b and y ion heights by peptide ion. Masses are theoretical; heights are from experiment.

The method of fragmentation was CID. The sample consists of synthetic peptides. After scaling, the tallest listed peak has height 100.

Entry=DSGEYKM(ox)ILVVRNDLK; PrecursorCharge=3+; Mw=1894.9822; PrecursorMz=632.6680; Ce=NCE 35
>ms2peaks
188.116 : 1 y3++
203.066 : 1 b2
245.137 : 1 y4++
260.088 : 12 b3
260.197 : 12 y2
323.188 : 1 y5++
340.648 : 1 b6++
375.224 : 1 y3
389.130 : 1 b4
414.166 : 1 b7++
422.256 : 1 y7++
470.708 : 1 b8++
478.798 : 1 y8++
489.267 : 1 y4
527.250 : 1 b9++
535.340 : 1 y9++
552.194 : 1 b5
576.784 : 1 b10++
608.858 : 2 y10++
626.318 : 1 b11++
645.368 : 1 y5
672.905 : 1 y11++
680.289 : 1 b6
704.369 : 1 b12++
744.436 : 2 y6
754.437 : 5 y12++
761.390 : 7 b13++
818.958 : 100 y13++
827.324 : 1 b7
843.505 : 3 y7
847.469 : 3 y14++
875.446 : 6 b15++
940.408 : 1 b8
956.589 : 1 y8
1053.492 : 1 b9
1069.673 : 1 y9
1152.561 : 1 b10
1216.708 : 1 y10
1251.629 : 1 b11
1344.803 : 1 y11
1407.730 : 1 b12

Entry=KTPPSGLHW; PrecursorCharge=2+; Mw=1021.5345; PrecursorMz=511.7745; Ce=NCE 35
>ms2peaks
205.097 : 9 y1
230.150 : 13 b2
256.147 : 1 b5++
300.150 : 1 y5++
327.203 : 1 b3
341.200 : 1 b7++
342.156 : 4 y2
348.677 : 2 y6++
397.203 : 69 y7++
409.730 : 14 b8++
424.255 : 1 b4
447.727 : 13 y8++
455.240 : 1 y3
568.309 : 1 b6
599.294 : 2 y5
681.393 : 4 b7
696.346 : 10 y6
793.399 : 100 y7
818.452 : 7 b8
894.447 : 26 y8

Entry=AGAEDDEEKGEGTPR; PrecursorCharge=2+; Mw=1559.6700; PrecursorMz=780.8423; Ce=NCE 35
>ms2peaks
272.172 : 13 y2
329.146 : 4 b4
373.219 : 6 y3
430.241 : 31 y4
437.225 : 1 y8++
444.173 : 7 b5
473.193 : 1 b9++
501.704 : 3 b10++
501.746 : 3 y9++
559.199 : 37 b6
559.260 : 37 y10++
559.283 : 37 y5
566.225 : 1 b11++
594.736 : 1 b12++
616.305 : 100 y6
616.773 : 100 y11++
645.260 : 1 b13++
681.294 : 18 y12++
688.242 : 7 b7
693.786 : 1 b14++
716.813 : 25 y13++
744.400 : 48 y7
745.324 : 24 y14++
817.285 : 11 b8
873.442 : 32 y8
945.380 : 9 b9
1002.401 : 41 b10
1002.485 : 41 y9
1117.512 : 28 y10
1131.444 : 26 b11
1188.465 : 4 b12
1232.539 : 19 y11
1289.513 : 11 b13
1361.582 : 3 y12
1386.566 : 1 b14
1432.619 : 1 y13
1489.640 : 1 y14

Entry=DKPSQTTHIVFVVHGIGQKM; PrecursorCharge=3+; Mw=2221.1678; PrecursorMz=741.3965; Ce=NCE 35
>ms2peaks
244.129 : 1 b2
278.153 : 1 y2
317.173 : 1 y6++
329.164 : 1 b6++
341.182 : 1 b3
406.212 : 1 y3
428.214 : 1 b4
435.237 : 1 y8++
448.217 : 2 b8++
463.233 : 3 y4
504.759 : 4 b9++
554.293 : 4 b10++
556.273 : 1 b5
558.305 : 4 y10++
576.317 : 2 y5
627.828 : 7 b11++
633.339 : 8 y6
657.320 : 8 b6
664.381 : 3 y12++
677.362 : 5 b12++
726.896 : 3 b13++
732.911 : 12 y13++
758.368 : 1 b7
770.398 : 6 y7
783.435 : 2 y14++
795.425 : 6 b14++
823.936 : 3 b15++
833.958 : 4 y15++
869.466 : 6 y8
880.478 : 7 b16++
895.427 : 2 b8
897.988 : 2 y16++
908.989 : 2 b17++
941.504 : 8 y17++
968.535 : 4 y9
973.018 : 9 b18++
990.030 : 100 y18++
1008.511 : 1 b9
1037.066 : 4 b19++
1107.579 : 1 b10
1115.603 : 7 y10
1214.671 : 3 y11
1254.648 : 1 b11
1327.755 : 1 y12
1353.716 : 1 b12
1452.785 : 1 b13
1464.814 : 1 y13
1565.862 : 1 y14

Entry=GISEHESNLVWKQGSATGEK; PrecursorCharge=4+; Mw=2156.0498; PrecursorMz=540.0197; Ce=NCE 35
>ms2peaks
167.092 : 1 y3++
171.113 : 8 b2
217.616 : 1 y4++
258.145 : 2 b3
276.155 : 1 y2
302.494 : 1 y9+++
325.161 : 1 y7++
327.148 : 2 b6++
333.177 : 3 y3
364.521 : 6 y10+++
370.664 : 3 b7++
387.187 : 1 b4
389.190 : 2 y8++
397.544 : 34 y11+++
427.686 : 8 b8++
434.225 : 6 y4
435.238 : 14 y12+++
453.238 : 15 y9++
460.902 : 5 b12+++
473.253 : 5 y13+++
484.228 : 59 b9++
502.263 : 7 y14+++
503.588 : 6 b13+++
505.262 : 8 y5
522.595 : 10 b14+++
533.762 : 19 b10++
545.278 : 1 y15+++
546.278 : 52 y10++
551.606 : 3 b15+++
575.285 : 1 b16+++
592.294 : 4 y6
595.812 : 100 y11++
626.801 : 5 b11++
627.974 : 5 b18+++
649.315 : 14 y7
652.354 : 25 y12++
653.289 : 7 b6
670.989 : 5 b19+++
700.683 : 2 y19+++
709.375 : 14 y13++
740.321 : 4 b7
752.891 : 4 y14++
754.878 : 1 b13++
777.374 : 17 y8
783.389 : 2 b14++
826.905 : 2 b15++
854.364 : 18 b8
885.942 : 1 y16++
905.469 : 1 y9
950.463 : 4 y17++
967.448 : 22 b9
993.979 : 1 y18++
1050.521 : 1 y19++
1066.516 : 2 b10
1091.548 : 1 y10
1252.596 : 1 b11
1380.691 : 1 b12

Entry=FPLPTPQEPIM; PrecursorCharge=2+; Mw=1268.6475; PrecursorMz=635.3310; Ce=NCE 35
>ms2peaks
245.128 : 33 b2
263.142 : 47 y2
358.213 : 76 b3
360.195 : 56 y3
489.238 : 71 y4
556.313 : 100 b5
617.296 : 75 y5
653.366 : 32 b6
714.349 : 37 y6
910.467 : 70 b8
912.450 : 51 y8
1007.520 : 83 b9
1120.604 : 21 b10
1122.586 : 55 y10

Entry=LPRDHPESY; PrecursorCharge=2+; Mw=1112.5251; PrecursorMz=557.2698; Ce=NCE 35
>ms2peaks
241.640 : 1 b4++
316.637 : 1 y5++
358.696 : 8 b6++
367.245 : 6 b3
482.272 : 28 b4
495.209 : 100 y4
500.728 : 22 y8++
619.331 : 69 b5
632.267 : 7 y5
716.384 : 4 b6
747.294 : 3 y6
845.426 : 21 b7
903.396 : 2 y7
932.458 : 1 b8
1000.448 : 3 y8

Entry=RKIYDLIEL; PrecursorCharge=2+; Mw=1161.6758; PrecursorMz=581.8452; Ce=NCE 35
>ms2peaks
261.145 : 9 y2
281.179 : 1 b4++
285.203 : 2 b2
338.692 : 1 b5++
374.229 : 3 y3
395.235 : 9 b6++
398.287 : 7 b3
451.777 : 27 b7++
487.313 : 3 y4
516.298 : 83 b8++
561.351 : 7 b4
602.340 : 1 y5
676.378 : 17 b5
765.403 : 1 y6
789.462 : 22 b6
878.487 : 1 y7
902.546 : 100 b7
1006.582 : 1 y8
1031.588 : 6 b8